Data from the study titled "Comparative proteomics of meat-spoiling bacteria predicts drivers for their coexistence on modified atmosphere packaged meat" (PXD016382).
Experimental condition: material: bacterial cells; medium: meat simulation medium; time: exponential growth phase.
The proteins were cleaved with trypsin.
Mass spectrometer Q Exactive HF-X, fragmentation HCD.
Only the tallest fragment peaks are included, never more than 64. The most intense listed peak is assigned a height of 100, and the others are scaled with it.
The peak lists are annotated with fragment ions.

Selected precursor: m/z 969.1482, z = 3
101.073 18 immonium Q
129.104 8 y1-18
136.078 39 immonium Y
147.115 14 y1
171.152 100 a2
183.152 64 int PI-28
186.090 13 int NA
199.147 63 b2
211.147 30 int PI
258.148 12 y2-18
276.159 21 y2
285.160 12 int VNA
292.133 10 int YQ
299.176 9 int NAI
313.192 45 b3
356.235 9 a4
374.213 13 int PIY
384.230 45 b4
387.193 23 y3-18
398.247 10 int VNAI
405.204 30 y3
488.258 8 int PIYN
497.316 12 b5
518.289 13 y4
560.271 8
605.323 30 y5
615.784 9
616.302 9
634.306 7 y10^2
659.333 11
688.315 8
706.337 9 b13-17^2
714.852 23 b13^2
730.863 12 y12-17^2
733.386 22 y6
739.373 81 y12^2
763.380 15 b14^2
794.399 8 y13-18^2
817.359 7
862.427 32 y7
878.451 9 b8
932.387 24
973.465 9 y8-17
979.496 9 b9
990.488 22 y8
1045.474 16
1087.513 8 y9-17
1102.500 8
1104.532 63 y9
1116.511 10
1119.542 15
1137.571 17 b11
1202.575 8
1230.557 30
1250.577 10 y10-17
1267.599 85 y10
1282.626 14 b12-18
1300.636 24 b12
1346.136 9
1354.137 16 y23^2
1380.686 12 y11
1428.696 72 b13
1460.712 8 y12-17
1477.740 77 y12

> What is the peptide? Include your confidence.
VVNAIDEHTGTYQPIYNQEQSIEEK
Match probability: 99%
Close rivals: none

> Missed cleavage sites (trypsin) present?
Missed sites: 0.

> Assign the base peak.
Ion a2 is the peak at m/z 171.152: the first 2 residues (VV), charge 1+, minus CO.

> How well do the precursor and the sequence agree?
The expected m/z is 969.1332, making the error +15.5 ppm.

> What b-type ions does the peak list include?
b2, b3, b4, b5, b8, b9, b11, b12, b13 and b14.